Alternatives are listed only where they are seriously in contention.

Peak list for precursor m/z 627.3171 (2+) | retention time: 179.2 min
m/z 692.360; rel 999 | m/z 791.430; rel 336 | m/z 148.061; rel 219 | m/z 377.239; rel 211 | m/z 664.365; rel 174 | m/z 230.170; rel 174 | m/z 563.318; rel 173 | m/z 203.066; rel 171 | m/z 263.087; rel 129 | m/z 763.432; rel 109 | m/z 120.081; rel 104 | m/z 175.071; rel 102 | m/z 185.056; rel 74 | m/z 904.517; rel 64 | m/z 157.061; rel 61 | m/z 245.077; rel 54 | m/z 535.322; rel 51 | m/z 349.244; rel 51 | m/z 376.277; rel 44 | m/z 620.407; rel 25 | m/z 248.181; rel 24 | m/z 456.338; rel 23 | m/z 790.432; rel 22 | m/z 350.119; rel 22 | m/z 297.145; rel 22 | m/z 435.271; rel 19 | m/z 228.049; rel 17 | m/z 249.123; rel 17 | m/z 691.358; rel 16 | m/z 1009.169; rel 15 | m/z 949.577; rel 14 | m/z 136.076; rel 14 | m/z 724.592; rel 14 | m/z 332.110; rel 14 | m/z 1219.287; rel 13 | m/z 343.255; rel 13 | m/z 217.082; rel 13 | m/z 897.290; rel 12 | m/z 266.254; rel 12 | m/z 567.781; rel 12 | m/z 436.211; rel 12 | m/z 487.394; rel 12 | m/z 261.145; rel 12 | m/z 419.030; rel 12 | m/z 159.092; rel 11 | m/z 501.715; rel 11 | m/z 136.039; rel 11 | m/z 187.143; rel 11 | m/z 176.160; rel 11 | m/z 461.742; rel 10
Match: (tmt)-FWEVISDE (99%)
Calculated monoisotopic mass: 1252.6179 Da | Matched intensity: 86% | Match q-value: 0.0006 | Cleavage: one end was not made by the enzyme | Order not fixed by the main ion series: none
Ion assignments: 148.061 y1, 263.087 y2, 350.119 y3, 377.239 b1, 563.318 b2, 692.360 b3, 791.430 b4, 904.517 b5, 245.077 y2-H2O, 332.110 y3-H2O, 349.244 a1, 535.322 a2, 664.365 a3, 763.432 a4, 175.071 internal-SD-CO, 185.056 internal-SD-H2O, 203.066 internal-SD, 120.081 immonium F, 159.092 immonium W, 230.170 intact tag

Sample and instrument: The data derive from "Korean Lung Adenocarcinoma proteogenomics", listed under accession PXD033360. Biological source: Homo sapiens. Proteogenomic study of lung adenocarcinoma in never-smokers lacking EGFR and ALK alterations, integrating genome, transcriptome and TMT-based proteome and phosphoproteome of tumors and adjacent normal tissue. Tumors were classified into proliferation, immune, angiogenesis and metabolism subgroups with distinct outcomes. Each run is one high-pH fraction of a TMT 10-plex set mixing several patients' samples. Recorded for this sample: material: lung tissue; clinical group: never-smoker lung adenocarcinoma without EGFR or ALK alteration; extract: tryptic peptides, high-pH reversed-phase fraction, global proteome; fraction: 15. Proteolysis was carried out with trypsin. Precursors were fragmented using HCD; instrument: Q Exactive.